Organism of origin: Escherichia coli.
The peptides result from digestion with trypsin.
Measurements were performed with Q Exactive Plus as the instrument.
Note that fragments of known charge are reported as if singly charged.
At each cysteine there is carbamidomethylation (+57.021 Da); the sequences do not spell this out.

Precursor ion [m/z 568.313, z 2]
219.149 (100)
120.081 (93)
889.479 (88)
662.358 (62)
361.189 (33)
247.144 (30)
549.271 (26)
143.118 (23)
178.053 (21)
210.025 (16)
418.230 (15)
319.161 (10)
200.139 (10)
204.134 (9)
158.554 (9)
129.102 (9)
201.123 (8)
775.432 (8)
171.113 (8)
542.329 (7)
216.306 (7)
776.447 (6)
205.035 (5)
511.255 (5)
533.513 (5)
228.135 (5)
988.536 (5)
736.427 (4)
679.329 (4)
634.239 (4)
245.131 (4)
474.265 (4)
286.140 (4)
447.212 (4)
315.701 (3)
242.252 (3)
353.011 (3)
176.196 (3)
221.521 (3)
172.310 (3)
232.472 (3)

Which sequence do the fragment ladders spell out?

With m/z 568.313 and charge 2+, the precursor has a neutral mass of 1134.611 Da.

y ladder (C-terminus first), start = water + proton (19.018):
y2 204.134: +185.116 = a gap consistent with G + K
y3 319.161: +115.027 = D
y4 418.230: +99.069 = V
y5 549.271: +131.041 = M
y6 662.358: +113.087 = L/I
y7 775.432: +113.074 = L/I
y8 889.479: +114.047 = N
y9 988.536: +99.057 = V
From the last y ion to the whole peptide (MH+): 147.08 = F

b ions, from the N-terminus, starting at a proton (1.007):
b2 247.144: +246.137 = a gap consistent with F + V
b3 361.189: +114.045 = N
b4 474.265: +113.076 = L/I

That gives FVNLLMVD(185.116 Da); these steps do not settle the rest. I and L are not distinguished.

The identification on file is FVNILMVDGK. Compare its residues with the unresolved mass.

185.116 Da is GK, whose residues add up to 185.116.
Whole peptide: calculated 1134.611 Da, measured 1134.611.

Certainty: very high
Matched peaks: 219.149 a2, 120.081 imm F, 889.479 y8, 662.358 y6, 361.189 b3, 247.144 b2, 549.271 y5, 418.230 y4, 319.161 y3, 200.139 int NI-CO, 204.134 y2, 129.102 y1-H2O, 775.432 y7, 228.135 int NI, 988.536 y9, 245.131 int LM, 474.265 b4